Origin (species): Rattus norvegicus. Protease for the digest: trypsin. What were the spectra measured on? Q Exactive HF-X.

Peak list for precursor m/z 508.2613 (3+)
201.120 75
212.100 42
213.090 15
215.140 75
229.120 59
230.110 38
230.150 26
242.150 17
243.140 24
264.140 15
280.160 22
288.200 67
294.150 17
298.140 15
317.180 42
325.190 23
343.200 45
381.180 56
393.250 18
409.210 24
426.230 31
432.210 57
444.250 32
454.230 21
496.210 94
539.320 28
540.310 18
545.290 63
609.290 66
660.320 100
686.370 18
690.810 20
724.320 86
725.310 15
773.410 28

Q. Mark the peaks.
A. b2 215.140, internal ID 229.120, y2-CH4SO 230.150, internal LQ 242.150, y2 294.150, b3-H2O 325.190, b3 343.200, y3 381.180, b4-H2O 426.230, y4-CH4SO 432.210, b4 444.250, y4 496.210, b5-H2O 539.320, b5-NH3 540.310, y5 609.290, y6-CH4SO 660.320, b6 686.370, y6 724.320, y7-CH4SO 773.410

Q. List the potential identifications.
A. TLQTLEIDLDSM(+15.99)K, 99%

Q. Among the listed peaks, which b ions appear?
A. b2, b3, b4 and b6.

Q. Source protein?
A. Keratin, type I cytoskeletal 18 (Krt18, Q5BJY9), residues 295 to 307.

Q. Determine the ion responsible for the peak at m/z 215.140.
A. m/z 215.140 represents b2, namely the first 2 residues (TL), charge 1+.

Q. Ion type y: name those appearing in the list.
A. y2, y3, y4, y5 and y6.